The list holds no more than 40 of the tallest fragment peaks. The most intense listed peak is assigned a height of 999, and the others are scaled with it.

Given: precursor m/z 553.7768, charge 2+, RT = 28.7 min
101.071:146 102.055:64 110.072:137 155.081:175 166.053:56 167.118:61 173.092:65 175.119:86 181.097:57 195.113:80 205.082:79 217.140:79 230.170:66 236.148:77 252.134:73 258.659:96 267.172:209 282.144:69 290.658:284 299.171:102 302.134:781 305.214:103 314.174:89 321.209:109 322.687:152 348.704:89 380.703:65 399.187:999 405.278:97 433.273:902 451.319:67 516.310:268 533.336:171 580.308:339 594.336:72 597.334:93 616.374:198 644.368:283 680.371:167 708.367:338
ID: [TMTpro]-QM[Oxidation]QPPGE
Probability: 98%
Monoisotopic mass: 1105.5399 Da | Error: -0.7 ppm | Intensity explained: 67% | Bonds covered: 5 of 6 | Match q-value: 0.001 | Protein match: Small vasohibin-binding protein (SVBP, Q8N300) | Location: 60-66 | Measured neutral mass: 1105.539 Da | Order taken from the database: G6-E7
Peaks accounted for: 101.071 Imm-Q; 102.055 Imm-E; 155.081 internal PG; 167.118 internal PP-CO; 195.113 internal PP; 205.082 y2; 252.134 internal PPG; 302.134 y3; 305.214 whole tag; 399.187 y4; 405.278 a1; 433.273 b1; 516.310 b2-CH4SO; 580.308 b2; 644.368 b3-CH4SO; 680.371 a3; 708.367 b3

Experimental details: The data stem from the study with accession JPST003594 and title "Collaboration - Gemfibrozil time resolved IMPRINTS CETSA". Derived from Homo sapiens. Conditions of this sample: strain: PC3; fraction: 17. Proteins were digested with trypsin. Acquisition details: instrument Q Exactive, fragmentation HCD.